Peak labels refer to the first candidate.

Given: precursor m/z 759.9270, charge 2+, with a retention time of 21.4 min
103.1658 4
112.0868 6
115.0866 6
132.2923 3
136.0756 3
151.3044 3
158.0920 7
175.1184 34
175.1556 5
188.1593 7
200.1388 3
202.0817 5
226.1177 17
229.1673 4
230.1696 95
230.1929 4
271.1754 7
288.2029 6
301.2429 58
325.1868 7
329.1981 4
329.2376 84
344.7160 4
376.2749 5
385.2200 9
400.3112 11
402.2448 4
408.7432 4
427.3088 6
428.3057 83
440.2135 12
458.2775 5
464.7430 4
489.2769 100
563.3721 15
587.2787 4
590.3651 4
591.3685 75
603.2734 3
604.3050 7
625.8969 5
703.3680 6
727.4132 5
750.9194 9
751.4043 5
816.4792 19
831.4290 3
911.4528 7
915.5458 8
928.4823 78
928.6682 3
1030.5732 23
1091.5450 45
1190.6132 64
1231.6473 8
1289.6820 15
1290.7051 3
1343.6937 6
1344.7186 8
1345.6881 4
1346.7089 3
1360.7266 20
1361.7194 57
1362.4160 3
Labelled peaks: 175.1184 is y1, 288.2029 is y2, 402.2448 is y3, 489.2769 is y4, 604.3050 is y5, 703.3680 is y6, 831.4290 is y7, 928.4823 is y8, 464.7430 is y8++, 1091.5450 is y9, 1190.6132 is y10, 329.2376 is b1, 428.3057 is b2, 591.3685 is b3, 816.4792 is b5, 915.5458 is b6, 1030.5732 is b7, 1231.6473 is b9, 158.0920 is y1-NH3, 271.1754 is y2-NH3, 385.2200 is y3-NH3, 587.2787 is y5-NH3, 911.4528 is y8-NH3, 301.2429 is a1, 400.3112 is a2, 563.3721 is a3, 750.9194 is parent-H2O++, 202.0817 is SN internal, 226.1177 is PQ internal, 325.1868 is PQV internal, 440.2135 is PQVD internal, 112.0868 is imm(R-NH3), 136.0756 is imm(Y), 230.1696 is tag ion
Call: [+229.1629]-VVYPQVDSNLR (99%)
Modified residues: a TMT 6/10/11-plex tag on the N-terminus | Elemental formula: C65[13C]4H112N17[15N]O20 | Calculated mass: 1517.8405 Da | Error: -0.7 ppm | Share of listed intensity explained: 81% | Bonds covered: 10 of 10 | Protein: Nuclear pore complex protein Nup133 (NUP133, A0A8V0Y4X5) | Residues: 813-823 | Taxon: Gallus gallus

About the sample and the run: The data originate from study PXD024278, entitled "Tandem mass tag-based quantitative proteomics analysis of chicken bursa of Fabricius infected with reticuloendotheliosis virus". The biological source of the sample is Gallus gallus. Recorded for this sample: strain: specific-pathogen-free chicken; material: bursa of Fabricius; fraction: 5. Digestion protease: trypsin. Instrument = Q Exactive Plus; fragmentation = HCD.